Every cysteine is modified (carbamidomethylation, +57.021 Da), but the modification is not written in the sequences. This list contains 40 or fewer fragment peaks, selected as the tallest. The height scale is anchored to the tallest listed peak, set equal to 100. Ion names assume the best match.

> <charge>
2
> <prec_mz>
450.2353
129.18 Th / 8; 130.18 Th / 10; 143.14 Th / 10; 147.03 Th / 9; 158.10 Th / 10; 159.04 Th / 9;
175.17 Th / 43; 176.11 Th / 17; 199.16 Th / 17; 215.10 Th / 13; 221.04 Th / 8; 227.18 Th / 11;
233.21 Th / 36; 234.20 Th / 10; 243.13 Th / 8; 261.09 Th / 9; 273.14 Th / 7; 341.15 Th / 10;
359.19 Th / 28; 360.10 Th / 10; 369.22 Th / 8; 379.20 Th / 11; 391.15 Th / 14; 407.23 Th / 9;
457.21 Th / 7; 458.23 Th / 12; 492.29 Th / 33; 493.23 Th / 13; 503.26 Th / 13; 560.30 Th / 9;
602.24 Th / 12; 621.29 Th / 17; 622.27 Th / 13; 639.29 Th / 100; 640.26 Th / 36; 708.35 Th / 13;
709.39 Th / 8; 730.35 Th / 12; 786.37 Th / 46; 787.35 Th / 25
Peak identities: y1 +R (175.17), y3 +TD (391.15), y4 +T (492.29), y5 +F (639.29), y6 +F (786.37), b2 +IF (261.09), y1-NH3 (158.10), y2-NH3 (273.14), y5-H2O (621.29), b2-H2O (243.13), a2 (233.21), y4 13C (493.23), y5 13C (640.26), y6 13C (787.35)
Assignment: IFFTTDR (99%)
PTMs: none
Elemental formula: C42H62N10O12
Monoisotopic mass: 898.4549 Da
Bonds covered: 5 of 6
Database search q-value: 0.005
Protein: GCN5-related N-acetyltransferase (Tery_1640, Q115B0)
Protein positions: 48-54
Protein's organism: Trichodesmium erythraeum
Observed mass: 898.456 Da

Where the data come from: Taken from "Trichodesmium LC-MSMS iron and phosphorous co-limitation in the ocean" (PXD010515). The analysed material came from Trichodesmium erythraeum IMS101. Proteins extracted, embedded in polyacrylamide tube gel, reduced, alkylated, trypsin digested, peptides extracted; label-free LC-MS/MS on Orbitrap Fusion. Sample details: strain: IMS101. Digestion of the proteins employed trypsin. Spectra from Orbitrap Fusion. Fragment tolerance: 0.5 m/z.